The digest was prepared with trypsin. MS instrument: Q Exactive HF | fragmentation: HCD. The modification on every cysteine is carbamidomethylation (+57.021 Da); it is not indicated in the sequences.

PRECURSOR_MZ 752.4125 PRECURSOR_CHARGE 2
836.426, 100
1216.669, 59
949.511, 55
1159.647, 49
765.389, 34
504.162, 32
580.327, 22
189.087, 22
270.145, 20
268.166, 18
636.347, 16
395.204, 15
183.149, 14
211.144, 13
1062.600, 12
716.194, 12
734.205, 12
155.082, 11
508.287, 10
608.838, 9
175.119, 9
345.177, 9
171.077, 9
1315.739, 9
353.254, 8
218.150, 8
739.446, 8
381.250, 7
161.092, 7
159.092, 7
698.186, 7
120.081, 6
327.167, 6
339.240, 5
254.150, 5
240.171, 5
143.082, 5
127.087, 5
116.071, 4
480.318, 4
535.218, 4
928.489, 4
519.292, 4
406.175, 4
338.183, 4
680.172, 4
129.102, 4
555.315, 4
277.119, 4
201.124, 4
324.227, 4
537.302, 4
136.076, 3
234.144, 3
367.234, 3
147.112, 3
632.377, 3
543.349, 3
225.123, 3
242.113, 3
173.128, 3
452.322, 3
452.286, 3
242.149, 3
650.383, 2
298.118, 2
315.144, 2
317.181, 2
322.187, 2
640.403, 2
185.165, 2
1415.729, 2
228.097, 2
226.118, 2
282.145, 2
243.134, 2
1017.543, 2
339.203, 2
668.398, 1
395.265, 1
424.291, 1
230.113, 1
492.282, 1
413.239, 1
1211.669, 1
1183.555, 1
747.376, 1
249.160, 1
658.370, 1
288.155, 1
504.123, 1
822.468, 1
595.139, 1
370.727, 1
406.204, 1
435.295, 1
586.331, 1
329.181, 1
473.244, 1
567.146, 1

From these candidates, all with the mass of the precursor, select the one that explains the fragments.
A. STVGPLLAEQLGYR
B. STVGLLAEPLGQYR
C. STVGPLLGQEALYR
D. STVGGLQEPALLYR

A: STVGPLLAEQLGYR. In terms of matched b and y ions, the counts are 20 for A, 12 for B, 16 for C and 11 for D.

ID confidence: 0.99
Labelled peaks: {"836.43": "y7", "1216.67": "y11", "949.51": "y8", "1159.65": "y10", "765.39": "y6", "580.33": "y10++", "189.09": "b2", "270.15": "b3-H2O", "268.17": "int(GPL)", "636.35": "y5", "395.20": "y3", "183.15": "int(PL-CO)", "211.14": "int(PL)", "1062.60": "y9", "155.08": "int(GP)", "508.29": "y4", "608.84": "y11++", "175.12": "y1", "345.18": "b4", "171.08": "b2-H2O", "1315.74": "y12", "381.25": "int(GPLL)", "161.09": "a2", "327.17": "b4-H2O", "254.15": "int(VGP)", "127.09": "int(GP-CO)", "338.18": "y2", "555.32": "b6", "201.12": "int(TV)", "324.23": "int(PLL)", "537.30": "b6-H2O", "136.08": "Imm-Y", "367.23": "int(VGPL)", "173.13": "int(TV-CO)", "242.15": "int(QL)", "650.38": "b7-H2O", "317.18": "a4", "640.40": "a7", "668.40": "b7", "395.27": "int(PLLA)", "747.38": "y6-H2O", "658.37": "y12++", "288.16": "b3"}